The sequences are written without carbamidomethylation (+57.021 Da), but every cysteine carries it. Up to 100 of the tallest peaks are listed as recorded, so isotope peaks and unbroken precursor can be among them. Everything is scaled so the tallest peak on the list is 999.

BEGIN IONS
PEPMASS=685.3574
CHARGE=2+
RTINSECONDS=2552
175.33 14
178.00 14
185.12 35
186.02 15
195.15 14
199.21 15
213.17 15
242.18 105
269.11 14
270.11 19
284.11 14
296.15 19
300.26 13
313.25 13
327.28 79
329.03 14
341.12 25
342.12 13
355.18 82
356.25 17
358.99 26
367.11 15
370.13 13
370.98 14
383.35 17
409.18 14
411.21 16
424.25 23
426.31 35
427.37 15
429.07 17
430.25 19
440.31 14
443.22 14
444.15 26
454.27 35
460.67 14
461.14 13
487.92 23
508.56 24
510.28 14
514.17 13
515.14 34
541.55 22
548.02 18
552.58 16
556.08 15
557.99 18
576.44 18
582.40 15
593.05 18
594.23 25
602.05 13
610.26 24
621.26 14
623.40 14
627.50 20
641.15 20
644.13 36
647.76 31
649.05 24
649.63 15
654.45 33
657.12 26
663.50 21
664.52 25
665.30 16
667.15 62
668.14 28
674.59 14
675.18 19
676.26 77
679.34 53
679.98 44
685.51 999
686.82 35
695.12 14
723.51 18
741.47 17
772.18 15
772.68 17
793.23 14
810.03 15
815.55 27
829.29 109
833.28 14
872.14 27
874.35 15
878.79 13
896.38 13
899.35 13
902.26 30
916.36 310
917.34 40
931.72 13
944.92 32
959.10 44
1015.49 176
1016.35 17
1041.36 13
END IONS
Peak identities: 916.36 (y9); 1015.49 (y10); 829.29 (y8); 242.18 (b3); 355.18 (b4); 327.28 (a4); 676.26 (parent-18^2+); 917.34 (y9 isotope); 644.13 (y6); 454.27 (b5); 426.31 (a5); 185.12 (b2); 515.14 (y5); 444.15 (y4); 1016.35 (y10 isotope); 356.25 (b4 isotope); 370.13 (y3-17); 899.35 (y9-17)
First choice: ALGLVSGQEAGPDR
Reliability: almost certain
Theoretical neutral mass: 1368.6997 Da | Intensity explained: 32% | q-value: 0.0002 | Neutral mass: 1368.700 Da | Order not shown by the fragments: A1-L2, G7-Q8, G11-R14

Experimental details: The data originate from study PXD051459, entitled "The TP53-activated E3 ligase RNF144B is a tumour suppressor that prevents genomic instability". The biological material was derived from Mus musculus. Recorded for this sample: material: oncogene-expressing (E1A, HRas G12V) mouse embryonic fibroblasts; genotype: Rnf144b knockdown (shRNA); medium: DMEM with 10% FBS. Digested with trypsin. Fragment spectra were generated by HCD and measured on Orbitrap Eclipse. Fragment masses are of low resolution, good to about 0.5 m/z.